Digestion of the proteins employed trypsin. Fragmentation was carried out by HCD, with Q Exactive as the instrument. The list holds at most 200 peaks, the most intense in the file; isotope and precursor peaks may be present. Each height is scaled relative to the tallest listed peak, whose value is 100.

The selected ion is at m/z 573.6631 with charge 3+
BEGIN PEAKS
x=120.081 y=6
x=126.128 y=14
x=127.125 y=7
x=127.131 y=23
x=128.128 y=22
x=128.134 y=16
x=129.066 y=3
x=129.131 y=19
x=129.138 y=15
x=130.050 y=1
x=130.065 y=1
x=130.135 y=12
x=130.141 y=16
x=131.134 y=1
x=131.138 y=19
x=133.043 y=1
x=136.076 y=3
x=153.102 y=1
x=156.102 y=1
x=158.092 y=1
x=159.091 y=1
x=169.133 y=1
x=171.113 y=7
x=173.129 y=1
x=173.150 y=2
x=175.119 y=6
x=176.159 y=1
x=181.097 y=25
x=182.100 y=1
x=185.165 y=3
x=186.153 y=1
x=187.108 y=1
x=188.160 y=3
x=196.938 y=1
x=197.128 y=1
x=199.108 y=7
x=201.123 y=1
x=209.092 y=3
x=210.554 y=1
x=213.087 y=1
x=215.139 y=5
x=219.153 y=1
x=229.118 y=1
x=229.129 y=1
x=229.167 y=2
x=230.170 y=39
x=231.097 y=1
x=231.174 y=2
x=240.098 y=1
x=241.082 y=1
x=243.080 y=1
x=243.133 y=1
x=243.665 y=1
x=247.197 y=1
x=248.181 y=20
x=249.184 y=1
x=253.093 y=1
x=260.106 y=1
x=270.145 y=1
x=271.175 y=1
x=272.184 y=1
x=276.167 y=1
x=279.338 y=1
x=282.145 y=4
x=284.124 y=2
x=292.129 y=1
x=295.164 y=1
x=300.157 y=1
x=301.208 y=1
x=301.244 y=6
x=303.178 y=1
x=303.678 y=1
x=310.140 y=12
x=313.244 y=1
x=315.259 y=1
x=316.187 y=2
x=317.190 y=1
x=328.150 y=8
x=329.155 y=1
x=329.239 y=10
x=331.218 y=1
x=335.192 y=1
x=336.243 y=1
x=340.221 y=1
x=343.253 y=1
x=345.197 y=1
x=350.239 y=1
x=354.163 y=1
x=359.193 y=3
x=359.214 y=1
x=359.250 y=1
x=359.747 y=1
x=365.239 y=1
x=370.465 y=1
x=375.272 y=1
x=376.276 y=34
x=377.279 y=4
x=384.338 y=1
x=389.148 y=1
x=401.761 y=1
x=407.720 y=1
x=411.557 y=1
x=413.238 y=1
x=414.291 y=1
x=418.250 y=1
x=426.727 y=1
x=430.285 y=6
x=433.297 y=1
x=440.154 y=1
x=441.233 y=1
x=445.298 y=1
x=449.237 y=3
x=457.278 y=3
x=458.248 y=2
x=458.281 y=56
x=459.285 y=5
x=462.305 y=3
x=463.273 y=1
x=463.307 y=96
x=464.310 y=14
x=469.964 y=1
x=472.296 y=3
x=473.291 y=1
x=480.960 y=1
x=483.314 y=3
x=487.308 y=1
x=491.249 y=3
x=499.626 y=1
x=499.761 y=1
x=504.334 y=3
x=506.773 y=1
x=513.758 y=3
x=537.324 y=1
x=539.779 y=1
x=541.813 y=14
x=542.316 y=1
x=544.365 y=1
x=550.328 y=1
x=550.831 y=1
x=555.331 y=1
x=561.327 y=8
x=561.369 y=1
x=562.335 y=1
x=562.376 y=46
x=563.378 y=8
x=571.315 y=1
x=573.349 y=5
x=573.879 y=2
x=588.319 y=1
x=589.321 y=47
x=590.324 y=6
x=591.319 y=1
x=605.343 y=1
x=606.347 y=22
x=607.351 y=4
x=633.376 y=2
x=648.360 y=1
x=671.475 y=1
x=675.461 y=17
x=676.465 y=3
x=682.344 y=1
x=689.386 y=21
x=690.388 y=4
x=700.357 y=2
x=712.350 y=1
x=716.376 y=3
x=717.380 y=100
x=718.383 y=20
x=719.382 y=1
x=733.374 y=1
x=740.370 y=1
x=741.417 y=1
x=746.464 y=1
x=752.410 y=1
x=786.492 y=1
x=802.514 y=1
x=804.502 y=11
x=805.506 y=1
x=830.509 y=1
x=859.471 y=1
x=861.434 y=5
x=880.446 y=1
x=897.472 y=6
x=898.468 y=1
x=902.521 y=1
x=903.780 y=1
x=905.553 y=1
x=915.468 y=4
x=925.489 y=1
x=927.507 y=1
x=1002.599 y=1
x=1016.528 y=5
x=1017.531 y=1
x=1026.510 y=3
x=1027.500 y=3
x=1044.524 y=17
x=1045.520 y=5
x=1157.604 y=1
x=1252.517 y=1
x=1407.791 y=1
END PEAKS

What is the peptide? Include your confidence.
[TMT6plex]-VEMQPTELVSK[TMT6plex]
How sure: 0.99

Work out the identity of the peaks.
717.380 is b4, 463.307 is y2, 458.281 is b2, 589.321 is b3, 562.376 is y3, 230.170 is tag ion, 376.276 is y1, 181.097 is PT-H2O internal, 127.131 is tag reporter, 128.128 is tag reporter, 689.386 is a4, 718.383 is b4 isotope, 131.138 is tag reporter, 129.131 is tag reporter, 675.461 is y4, 1044.524 is b7, 130.141 is tag reporter, 128.134 is tag reporter, 129.138 is tag reporter, 126.128 is tag reporter, 464.310 is y2 isotope, 130.135 is tag reporter, 310.140 is PTE-H2O internal, 804.502 is y5, 329.239 is b1, 563.378 is y3 isotope, 328.150 is PTE internal, 561.327 is a3, 127.125 is tag reporter, 171.113 is PT-CO internal, 199.108 is PT internal, 301.244 is a1, 590.324 is b3 isotope, 897.472 is b6-H2O, 430.285 is a2, 459.285 is b2 isotope, 1016.528 is a7, 215.139 is EL-CO internal, 1045.520 is b7 isotope, 690.388 is a4 isotope, 377.279 is y1 isotope, 676.465 is y4 isotope, 1026.510 is b7-H2O, 1027.500 is b7-NH3, 231.174 is tag ion isotope, 700.357 is b4-NH3, 571.315 is b3-H2O, 562.335 is a3 isotope, 805.506 is y5 isotope, 898.468 is b6-H2O isotope, 544.365 is y3-H2O, 213.087 is TE-H2O internal, 441.233 is PTEL internal, 445.298 is y2-H2O, 243.133 is EL internal, 1002.599 is y7, 329.155 is PTE internal isotope, 905.553 is y6, 1157.604 is b8, 786.492 is y5-H2O, 131.134 is tag reporter, 1017.531 is a7 isotope, 260.106 is MQ internal, 719.382 is b4 2nd isotope, 359.250 is y1-NH3, 182.100 is PT-H2O internal isotope, 187.108 is VS internal, 231.097 is TE internal, 389.148 is EMQ internal